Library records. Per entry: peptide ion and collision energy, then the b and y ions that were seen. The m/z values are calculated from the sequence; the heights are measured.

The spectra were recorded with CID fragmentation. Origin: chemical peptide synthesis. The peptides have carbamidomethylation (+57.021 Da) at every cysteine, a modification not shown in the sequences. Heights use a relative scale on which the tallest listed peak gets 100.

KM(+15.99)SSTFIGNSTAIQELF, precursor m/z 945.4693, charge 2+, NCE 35
(279.170 1) = y2, (408.213 3) = y3, (450.202 3) = b4, (536.271 19) = y4, (551.249 7) = b5, (621.295 2) = b12^2, (649.356 8) = y5, (677.837 2) = b13^2
(698.318 23) = b6, (720.393 6) = y6, (741.867 9) = b14^2, (806.388 59) = b15^2, (811.402 100) = b7, (821.440 8) = y7, (862.930 66) = b16^2, (868.423 10) = b8
(908.472 10) = y8, (982.466 18) = b9, (1022.515 3) = y9, (1069.498 14) = b10, (1079.537 52) = y10, (1170.546 19) = b11, (1192.621 22) = y11, (1241.583 32) = b12
(1339.689 10) = y12, (1354.667 72) = b13, (1440.737 4) = y13, (1482.726 20) = b14, (1527.769 2) = y14, (1611.768 4) = b15, (1614.801 3) = y15

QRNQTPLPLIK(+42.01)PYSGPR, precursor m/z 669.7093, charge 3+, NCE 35
(272.172 2) = y2, (285.167 2) = b2, (314.662 1) = b5^2, (329.193 4) = y3, (338.674 7) = y6^2, (363.188 3) = b6^2, (399.210 2) = b3, (416.225 4) = y4
(419.730 7) = b7^2, (423.727 11) = y7^2, (468.257 4) = b8^2, (480.269 11) = y8^2, (524.799 19) = b9^2, (527.268 4) = b4, (536.811 3) = y9^2, (579.289 5) = y5
(581.341 26) = b10^2, (585.338 100) = y10^2, (628.316 14) = b5, (641.880 18) = y11^2, (676.341 87) = y6, (690.406 9) = y12^2, (714.920 2) = b12^2, (725.369 1) = b6
(740.930 3) = y13^2, (796.451 5) = b13^2, (804.959 4) = y14^2, (838.453 42) = b7, (839.967 17) = b14^2, (846.447 35) = y7, (861.981 6) = y15^2, (868.478 7) = b15^2
(917.005 3) = b16^2, (940.031 1) = y16^2, (959.531 15) = y8, (1048.590 8) = b9, (1072.615 3) = y9, (1161.674 4) = b10, (1169.668 12) = y10, (1331.779 3) = b11

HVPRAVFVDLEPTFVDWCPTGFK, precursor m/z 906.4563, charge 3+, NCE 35
(351.203 2) = y3, (404.235 1) = b7^2, (452.250 2) = y4, (453.769 6) = b8^2, (490.288 1) = b4, (511.283 11) = b9^2, (549.303 14) = y5, (555.258 2) = y9^2
(561.326 3) = b5, (567.825 15) = b10^2, (628.792 4) = y10^2, (632.346 82) = b11^2, (660.394 4) = b6, (679.316 2) = y11^2, (680.872 6) = b12^2, (709.334 13) = y6
(727.842 100) = y12^2, (731.396 15) = b13^2, (792.364 9) = y13^2, (804.930 25) = b14^2, (807.462 9) = b7, (854.464 44) = b15^2, (895.413 21) = y7, (911.978 1) = b16^2
(955.953 1) = y16^2, (1005.018 19) = b17^2, (1010.440 34) = y8, (1021.558 12) = b9, (1029.488 5) = y17^2, (1079.022 3) = y18^2, (1085.033 13) = b18^2, (1109.508 29) = y9
(1133.559 2) = b19^2, (1134.642 10) = b10, (1184.083 6) = b20^2, (1192.591 2) = y20^2, (1212.594 3) = b21^2, (1241.117 38) = y21^2, (1256.577 13) = y10, (1263.684 71) = b11
(1286.128 8) = b22^2, (1290.651 4) = y22^2, (1357.625 5) = y11, (1454.677 47) = y12, (1461.785 1) = b13, (1583.720 2) = y13, (1696.804 2) = y14

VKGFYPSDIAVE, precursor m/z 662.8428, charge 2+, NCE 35
(228.171 2) = b2, (247.129 12) = y2, (318.166 4) = y3, (431.250 3) = y4, (432.261 8) = b4, (504.263 1) = b9^2, (539.782 39) = b10^2, (546.277 11) = y5
(589.316 100) = b11^2, (595.324 94) = b5, (613.309 3) = y11^2, (633.309 3) = y6, (692.377 3) = b6, (730.362 66) = y7, (779.409 3) = b7, (893.425 13) = y8
(894.436 12) = b8, (1007.520 21) = b9, (1078.557 69) = b10, (1097.515 6) = y10, (1177.625 31) = b11

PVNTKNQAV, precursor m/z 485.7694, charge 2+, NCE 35
(189.123 3) = y2, (197.128 29) = b2, (311.171 16) = b3, (317.182 2) = y3, (327.682 3) = b6^2, (387.709 2) = y7^2, (391.711 7) = b7^2, (412.219 16) = b4
(427.230 37) = b8^2, (431.225 4) = y4, (437.243 12) = y8^2, (540.314 7) = b5, (559.320 9) = y5, (654.357 3) = b6, (660.367 17) = y6, (774.410 100) = y7
(782.416 11) = b7, (853.453 3) = b8, (873.479 8) = y8

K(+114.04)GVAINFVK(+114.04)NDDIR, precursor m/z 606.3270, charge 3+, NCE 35
(175.119 3) = y1, (288.203 97) = y2, (292.182 1) = b5^2, (300.167 5) = b2, (349.203 2) = b6^2, (399.235 11) = b3, (403.230 7) = y3, (422.737 16) = b7^2
(437.723 19) = y6^2, (470.272 8) = b4, (472.272 6) = b8^2, (487.257 20) = y7^2, (518.257 10) = y4, (560.791 18) = y8^2, (583.356 23) = b5, (593.341 22) = b9^2
(617.812 6) = y9^2, (632.300 52) = y5, (650.362 5) = b10^2, (674.354 5) = y10^2, (697.399 26) = b6, (707.875 19) = b11^2, (709.873 9) = y11^2, (759.407 12) = y12^2
(765.389 100) = b12^2, (787.918 7) = y13^2, (821.931 7) = b13^2, (844.468 29) = b7, (874.438 56) = y6, (943.536 23) = b8, (973.506 9) = y7, (1120.575 3) = y8
(1185.674 3) = b9

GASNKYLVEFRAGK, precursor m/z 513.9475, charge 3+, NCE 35
(216.098 1) = b3, (275.171 2) = y3, (289.674 14) = y5^2, (330.141 2) = b4, (354.195 7) = y6^2, (403.730 15) = y7^2, (417.229 2) = b8^2, (431.272 3) = y4
(458.236 4) = b5, (460.272 9) = y8^2, (541.803 22) = y9^2, (578.341 12) = y5, (605.851 3) = y10^2, (621.299 3) = b6, (633.336 2) = b11^2, (662.872 24) = y11^2
(668.854 1) = b12^2, (697.365 9) = b13^2, (706.388 100) = y12^2, (707.383 28) = y6, (734.383 7) = b7, (806.452 7) = y7, (833.452 3) = b8, (919.536 1) = y8
(962.494 1) = b9

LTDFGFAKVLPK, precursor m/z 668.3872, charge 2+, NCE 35
(215.139 3) = b2, (244.166 44) = y2, (330.166 11) = b3, (357.250 14) = y3, (401.763 1) = y7^2, (430.274 4) = y8^2, (456.318 10) = y4, (477.234 4) = b4
(503.808 69) = y9^2, (534.256 4) = b5, (546.808 14) = b10^2, (561.321 55) = y10^2, (584.413 15) = y5, (595.334 3) = b11^2, (611.845 41) = y11^2, (655.450 28) = y6
(681.324 4) = b6, (752.361 10) = b7, (802.519 21) = y7, (859.540 55) = y8, (880.456 6) = b8, (979.525 30) = b9, (1006.608 20) = y9, (1092.609 100) = b10
(1121.635 23) = y10, (1222.683 1) = y11

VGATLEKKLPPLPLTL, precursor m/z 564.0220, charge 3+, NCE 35
(233.150 14) = y2, (414.253 4) = b8^2, (442.266 2) = b5, (443.286 13) = y4, (470.795 15) = b9^2, (519.321 6) = b10^2, (571.309 2) = b6, (624.390 36) = b12^2
(624.900 40) = y11^2, (653.423 11) = y6, (672.916 4) = b13^2, (681.442 2) = y12^2, (729.458 57) = b14^2, (731.966 14) = y13^2, (750.476 4) = y7, (767.484 13) = y14^2
(779.982 100) = b15^2, (795.995 15) = y15^2, (827.499 3) = b8, (940.583 5) = b9